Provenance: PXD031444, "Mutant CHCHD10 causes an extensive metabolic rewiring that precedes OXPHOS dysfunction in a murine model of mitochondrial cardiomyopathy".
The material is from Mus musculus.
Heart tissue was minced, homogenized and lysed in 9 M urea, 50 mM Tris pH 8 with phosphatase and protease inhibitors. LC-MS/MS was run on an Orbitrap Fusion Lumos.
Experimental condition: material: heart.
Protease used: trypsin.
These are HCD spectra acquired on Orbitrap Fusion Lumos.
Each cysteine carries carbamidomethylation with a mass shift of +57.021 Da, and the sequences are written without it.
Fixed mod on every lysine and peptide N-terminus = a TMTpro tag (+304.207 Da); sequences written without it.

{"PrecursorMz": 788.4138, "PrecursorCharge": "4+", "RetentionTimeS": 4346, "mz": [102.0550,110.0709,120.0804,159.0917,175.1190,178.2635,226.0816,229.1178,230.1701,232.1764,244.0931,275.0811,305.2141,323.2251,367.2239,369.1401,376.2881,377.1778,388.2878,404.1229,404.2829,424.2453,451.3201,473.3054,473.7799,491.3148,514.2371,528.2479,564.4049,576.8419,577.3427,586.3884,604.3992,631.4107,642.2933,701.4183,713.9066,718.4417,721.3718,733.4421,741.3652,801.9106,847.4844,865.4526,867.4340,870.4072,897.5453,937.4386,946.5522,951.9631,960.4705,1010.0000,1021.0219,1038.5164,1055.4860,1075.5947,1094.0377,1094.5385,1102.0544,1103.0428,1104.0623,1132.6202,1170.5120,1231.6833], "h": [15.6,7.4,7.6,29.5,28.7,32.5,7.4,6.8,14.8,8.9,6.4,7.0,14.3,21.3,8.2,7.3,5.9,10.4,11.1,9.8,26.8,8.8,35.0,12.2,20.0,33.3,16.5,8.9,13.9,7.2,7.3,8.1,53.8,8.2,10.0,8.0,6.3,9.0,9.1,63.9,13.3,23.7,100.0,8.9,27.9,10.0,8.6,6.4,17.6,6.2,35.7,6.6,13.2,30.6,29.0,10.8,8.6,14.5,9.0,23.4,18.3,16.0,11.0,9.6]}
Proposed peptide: VSLENVEGVWMKDGQEVQHSDR
Match confidence: near certain
Modifications: only the fixed ones
Molecular formula: C123[13C]14H218N34[15N]4O44S
Monoisotopic mass: 3149.6061 Da
Precursor mass error: +6.3 ppm
Explained intensity: 71%
Bonds covered: 19 of 21
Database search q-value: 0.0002
Source protein: Titin (Ttn, A2ASS6)
Precursor neutral mass: 3149.626 Da
Order not fixed by the main ion series: G14-Q15, S20-D21
Labelled peaks:
immonium E: 102.06
immonium H: 110.07
immonium W: 159.09
y(1): 175.12
int. EN-H2O: 226.08
int. VE: 229.12
int. EN: 244.09
tag ion: 305.21
a(1): 376.29
y(3): 377.18
b(1): 404.28
b(2)-H2O: 473.31
b(2): 491.31
y(4): 514.24
y(9)++: 528.25
b(3)-H2O: 586.39
b(3): 604.40
y(5): 642.29
b(4): 733.44
y(6): 741.37
y(11)++: 801.91
b(5): 847.48
int. WMKD: 865.45
y(12)++: 867.43
y(7): 870.41
b(6): 946.55
y(13)-NH3++: 951.96
y(13)++: 960.47
y(14)++: 1010.00
y(15)++: 1038.52
y(9): 1055.49
b(7): 1075.59
y(16)-H2O++: 1094.04
y(16)-H2O++ iso1: 1094.54
y(16)++: 1103.04
b(8): 1132.62
y(10): 1170.51
b(9): 1231.68